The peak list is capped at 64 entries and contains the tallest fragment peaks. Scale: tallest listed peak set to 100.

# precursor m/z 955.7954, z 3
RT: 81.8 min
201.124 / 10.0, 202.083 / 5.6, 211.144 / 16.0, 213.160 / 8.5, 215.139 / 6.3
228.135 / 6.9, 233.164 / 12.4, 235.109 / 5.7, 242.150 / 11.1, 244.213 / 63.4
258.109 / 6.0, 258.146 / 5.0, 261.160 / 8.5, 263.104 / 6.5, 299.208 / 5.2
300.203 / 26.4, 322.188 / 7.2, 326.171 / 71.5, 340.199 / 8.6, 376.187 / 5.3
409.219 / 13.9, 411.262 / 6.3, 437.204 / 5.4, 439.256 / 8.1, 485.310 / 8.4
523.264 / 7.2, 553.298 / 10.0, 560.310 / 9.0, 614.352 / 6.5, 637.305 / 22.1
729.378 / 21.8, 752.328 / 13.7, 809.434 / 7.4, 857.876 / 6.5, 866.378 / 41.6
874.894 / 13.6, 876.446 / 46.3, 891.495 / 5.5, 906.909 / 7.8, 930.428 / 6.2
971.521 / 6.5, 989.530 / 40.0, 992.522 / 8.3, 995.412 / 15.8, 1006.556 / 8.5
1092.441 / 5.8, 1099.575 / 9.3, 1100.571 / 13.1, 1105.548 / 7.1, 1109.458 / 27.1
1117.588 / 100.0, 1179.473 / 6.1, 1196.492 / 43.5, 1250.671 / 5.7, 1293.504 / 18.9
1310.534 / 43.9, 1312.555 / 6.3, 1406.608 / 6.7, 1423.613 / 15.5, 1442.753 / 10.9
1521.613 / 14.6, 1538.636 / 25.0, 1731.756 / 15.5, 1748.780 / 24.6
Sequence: KGISVEDFLQPLDLNSNENDNNSFR [almost certain, 99%]
Matched intensity: 80%
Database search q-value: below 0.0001
Protein match: Serine/threonine-protein phosphatase (EHI_051020, C4LTX2)
Organism: Entamoeba histolytica
Precursor neutral mass: 2864.364 Da
Marked peaks: 201.124 internal IS | 202.083 internal NS | 211.144 internal PL | 228.135 internal LN | 233.164 internal FL-CO | 235.109 internal SF | 242.150 internal LQ | 258.146 internal GIS | 261.160 internal FL | 263.104 internal DF | 299.208 b3 | 322.188 y2 | 326.171 internal PLD | 376.187 internal DFL | 409.219 y3 | 439.256 internal PLDL | 485.310 b5 | 523.264 y4 | 553.298 internal PLDLN | 614.352 b6 | 637.305 y5 | 729.378 b7 | 752.328 y6 | 866.378 y7 | 874.894 y15++ | 876.446 b8 | 971.521 b9-H2O | 989.530 b9 | 995.412 y8 | 1092.441 y9-NH3 | 1099.575 b10-H2O | 1100.571 b10-NH3 | 1109.458 y9 | 1117.588 b10 | 1179.473 y10-NH3 | 1196.492 y10 | 1293.504 y11-NH3 | 1310.534 y11 | 1406.608 y12-NH3 | 1423.613 y12 | 1442.753 b13 | 1521.613 y13-NH3 | 1538.636 y13 | 1731.756 y15-NH3 | 1748.780 y15

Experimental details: Source organism: Entamoeba histolytica HM-1:IMSS. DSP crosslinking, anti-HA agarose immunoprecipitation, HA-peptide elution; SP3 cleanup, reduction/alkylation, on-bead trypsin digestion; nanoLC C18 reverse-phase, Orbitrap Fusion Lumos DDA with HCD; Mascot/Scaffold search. Experimental condition: strain: HM-1:IMSS; material: trophozoites; genotype: empty vector (pEhEx-HA mock); treatment: DSP crosslinking; medium: BIS medium; extract: anti-HA co-immunoprecipitation eluate. Digestion enzyme: trypsin. MS instrument: Orbitrap Fusion Lumos.